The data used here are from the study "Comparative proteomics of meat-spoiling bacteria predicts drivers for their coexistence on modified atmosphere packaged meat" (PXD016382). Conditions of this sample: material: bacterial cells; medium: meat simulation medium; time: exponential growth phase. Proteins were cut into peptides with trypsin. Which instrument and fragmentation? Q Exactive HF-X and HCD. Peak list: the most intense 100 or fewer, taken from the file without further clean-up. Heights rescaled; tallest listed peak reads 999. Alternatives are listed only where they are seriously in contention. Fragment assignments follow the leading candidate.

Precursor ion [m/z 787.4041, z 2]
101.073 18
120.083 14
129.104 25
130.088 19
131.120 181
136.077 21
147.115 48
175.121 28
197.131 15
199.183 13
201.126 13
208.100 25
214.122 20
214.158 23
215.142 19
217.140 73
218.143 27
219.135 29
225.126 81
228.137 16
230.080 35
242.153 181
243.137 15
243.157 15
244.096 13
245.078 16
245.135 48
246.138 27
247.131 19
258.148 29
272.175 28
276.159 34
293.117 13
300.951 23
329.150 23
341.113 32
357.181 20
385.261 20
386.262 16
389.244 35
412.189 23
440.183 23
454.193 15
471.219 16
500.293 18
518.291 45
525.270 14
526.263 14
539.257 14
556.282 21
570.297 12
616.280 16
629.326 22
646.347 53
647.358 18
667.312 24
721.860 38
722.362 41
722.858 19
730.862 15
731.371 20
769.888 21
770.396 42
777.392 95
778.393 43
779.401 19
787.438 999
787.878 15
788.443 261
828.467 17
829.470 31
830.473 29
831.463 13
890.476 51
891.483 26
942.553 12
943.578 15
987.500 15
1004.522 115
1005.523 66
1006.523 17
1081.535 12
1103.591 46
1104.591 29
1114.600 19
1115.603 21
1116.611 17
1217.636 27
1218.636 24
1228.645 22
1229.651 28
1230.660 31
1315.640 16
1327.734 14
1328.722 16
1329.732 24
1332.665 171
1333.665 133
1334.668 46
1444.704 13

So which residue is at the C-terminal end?
That is lysine (K).

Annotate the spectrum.
147.115 y1 +K; 276.159 y2 +E; 389.244 y3 +L; 518.291 y4 +E; 646.347 y5 +Q; 777.392 y6 +M; 890.476 y7 +L; 1004.522 y8 +N; 1103.591 y9 +V; 1217.636 y10 +N; 1332.665 y11 +N(+0.98); 730.862 y12^2+ +Q; 242.153 b2 +LQ; 357.181 b3 +N(+0.98); 570.297 b5 +NV; 129.104 y1-H2O; 130.088 y1-NH3; 258.148 y2-H2O; 629.326 y5-NH3; 987.500 y8-NH3; 1315.640 y11-NH3; 721.860 y12-H2O^2+; 225.126 b2-NH3; 667.312 b6-NH3; 214.158 a2; 214.122 int NV; 215.142 int EL-CO; 217.140 int LM-CO; 228.137 int NL; 230.080 int N(+0.98)N; 243.137 int EL; 244.096 int QN(+0.98); 245.135 int LM; 329.150 int N(+0.98)NV; 101.073 Imm-Q; 218.143 int LM-CO M+1; 243.157 b2 M+1; 722.362 y12-H2O^2+ M+1; 722.858 y12-H2O^2+ M+2; 778.393 y6 M+1; 779.401 y6 M+2; 891.483 y7 M+1; 1005.523 y8 M+1; 1006.523 y8 M+2; 1104.591 y9 M+1; 1218.636 y10 M+1; 1333.665 y11 M+1; 1334.668 y11 M+2

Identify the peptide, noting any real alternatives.
LQN(+0.98)NVNLMQELEK - very high

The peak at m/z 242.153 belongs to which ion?
At m/z 242.153 the ion is b2, which denotes the first 2 residues (LQ), charge 1+.

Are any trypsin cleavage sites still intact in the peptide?
There are none.